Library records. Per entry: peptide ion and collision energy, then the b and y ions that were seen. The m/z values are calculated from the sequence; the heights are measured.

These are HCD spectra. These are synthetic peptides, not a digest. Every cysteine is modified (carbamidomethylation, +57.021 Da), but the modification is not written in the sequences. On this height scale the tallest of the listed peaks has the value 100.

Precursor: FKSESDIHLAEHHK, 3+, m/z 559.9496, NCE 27
147.11; 5 <y1>
276.17; 16 <b2>
284.17; 4 <y2>
421.23; 3 <y3>
436.23; 5 <y7++>
472.73; 10 <b8++>
492.77; 22 <y8++>
529.27; 5 <b9++>
550.27; 4 <y4>
564.79; 2 <b10++>
593.80; 4 <y10++>
621.31; 11 <y5>
658.32; 4 <y11++>
694.30; 11 <b6>
697.84; 5 <b12++>
701.84; 100 <y12++>
734.39; 9 <y6>
765.89; 5 <y13++>
766.37; 8 <b13++>
807.39; 2 <b7>
871.45; 3 <y7>

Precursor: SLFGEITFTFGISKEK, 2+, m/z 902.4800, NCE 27
147.11; 17 <y1>
201.12; 28 <b2>
276.16; 10 <y2>
348.19; 18 <b3>
404.25; 7 <y3>
405.21; 7 <b4>
491.28; 37 <y4>
534.26; 33 <b5>
579.31; 5 <y10++>
604.37; 6 <y5>
647.34; 12 <b6>
661.39; 21 <y6>
700.38; 7 <y12++>
728.89; 31 <y13++>
748.39; 9 <b7>
802.42; 87 <y14++>
808.46; 18 <y7>
829.43; 6 <b15++>
858.96; 9 <y15++>
895.46; 4 <b8>
909.50; 37 <y8>
996.50; 4 <b9>
1056.57; 49 <y9>
1157.62; 100 <y10>
1270.70; 46 <y11>
1399.75; 10 <y12>
1400.71; 10 <b13>
1456.77; 36 <y13>
1603.84; 13 <y14>
1657.85; 5 <b15>

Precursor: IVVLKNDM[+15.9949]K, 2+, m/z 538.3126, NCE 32
147.11; 9 <y1>
213.16; 77 <b2>
294.15; 19 <y2>
312.23; 15 <b3>
382.70; 4 <y6++>
409.18; 14 <y3>
432.24; 14 <y7++>
481.77; 7 <y8++>
651.31; 37 <y5>
764.40; 48 <y6>
863.47; 100 <y7>
962.53; 19 <y8>

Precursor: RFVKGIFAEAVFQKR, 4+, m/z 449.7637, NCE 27
175.12; 13 <y1>
289.67; 40 <y4++>
294.68; 7 <b5++>
303.21; 17 <y2>
304.18; 7 <b2>
339.21; 10 <y5++>
351.23; 20 <b6++>
365.87; 7 <y9+++>
374.73; 20 <y6++>
403.25; 37 <b3>
424.76; 7 <b7++>
431.27; 43 <y3>
439.25; 20 <y7++>
460.28; 13 <b8++>
465.27; 3 <y12+++>
474.77; 47 <y8++>
524.80; 30 <b9++>
531.34; 33 <b4>
547.32; 7 <y14+++>
548.30; 100 <y9++>
560.32; 63 <b10++>
578.34; 80 <y4>
588.36; 13 <b5>
604.84; 7 <y10++>
609.85; 20 <b11++>
633.35; 27 <y11++>
677.41; 13 <y5>
701.45; 7 <b6>
748.45; 10 <y6>
877.49; 7 <y7>

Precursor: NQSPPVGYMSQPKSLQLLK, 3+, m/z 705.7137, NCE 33
147.11; 12 <y1>
243.11; 70 <b2>
260.20; 10 <y2>
330.14; 22 <b3>
373.28; 7 <y3>
463.81; 4 <y8++>
501.34; 6 <y4>
571.35; 3 <y10++>
614.42; 1 <y5>
636.87; 4 <y11++>
701.46; 8 <y6>
746.91; 21 <y13++>
796.45; 7 <y14++>
843.40; 3 <b8>
844.97; 34 <y15++>
893.50; 100 <y16++>
926.60; 30 <y8>
937.02; 18 <y17++>
1141.69; 10 <y10>
1272.73; 6 <y11>
1435.80; 3 <y12>
1492.82; 6 <y13>
1591.89; 1 <y14>
1688.94; 4 <y15>

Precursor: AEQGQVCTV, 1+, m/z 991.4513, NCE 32
201.09; 51 <b2>
219.13; 9 <y2>
329.15; 72 <b3>
379.16; 72 <y3>
386.17; 43 <b4>
514.23; 100 <b5>
613.29; 89 <b6>
663.31; 5 <y6>
791.37; 11 <y7>
874.37; 6 <b8>

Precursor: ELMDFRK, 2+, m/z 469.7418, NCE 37
147.11; 5 <y1>
243.13; 9 <b2>
283.16; 3 <y4++>
303.21; 9 <y2>
348.68; 7 <y5++>
405.22; 3 <y6++>
450.28; 100 <y3>
565.31; 54 <y4>
696.35; 51 <y5>
792.37; 2 <b6>
809.43; 4 <y6>

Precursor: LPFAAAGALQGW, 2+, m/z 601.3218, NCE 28
205.10; 56 <y1>
211.14; 3 <b2>
262.12; 100 <y2>
358.21; 2 <b3>
390.18; 12 <y3>
429.25; 5 <b4>
500.29; 9 <b5>
503.26; 3 <y4>
571.32; 10 <b6>
628.35; 10 <b7>
631.32; 1 <y6>
699.38; 57 <b8>
702.36; 3 <y7>
812.47; 24 <b9>
940.53; 23 <b10>
997.55; 11 <b11>

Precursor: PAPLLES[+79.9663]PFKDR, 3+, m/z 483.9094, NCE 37
169.10; 79 <b2>
175.12; 100 <y1>
266.15; 8 <b3>
290.15; 20 <y2>
331.68; 15 <y5++>
379.23; 9 <b4>
418.24; 35 <y3>
536.25; 15 <y8++>
565.31; 34 <y4>
662.36; 89 <y5>

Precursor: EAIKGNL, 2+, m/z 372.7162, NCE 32
132.10; 70 <y1>
201.09; 14 <b2>
246.14; 5 <y2>
431.26; 100 <y4>
544.35; 54 <y5>
613.33; 11 <b6>
615.38; 11 <y6>

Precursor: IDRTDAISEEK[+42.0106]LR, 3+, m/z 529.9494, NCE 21
175.12; 8 <y1>
229.12; 1 <b2>
229.66; 2 <y3++>
288.20; 14 <y2>
294.18; 3 <y4++>
336.67; 10 <b6++>
358.70; 7 <y5++>
385.22; 1 <b3>
393.21; 27 <b7++>
402.22; 67 <y6++>
436.73; 15 <b8++>
458.31; 20 <y3>
458.76; 8 <y7++>
501.25; 5 <b9++>
565.77; 6 <b10++>
587.35; 50 <y4>
601.29; 5 <b5>
650.82; 9 <b11++>
672.33; 98 <b6>
707.36; 2 <b12++>
716.39; 38 <y5>
737.88; 7 <y12++>
785.42; 81 <b7>
803.43; 100 <y6>
872.45; 11 <b8>
1001.49; 5 <b9>
1130.53; 1 <b10>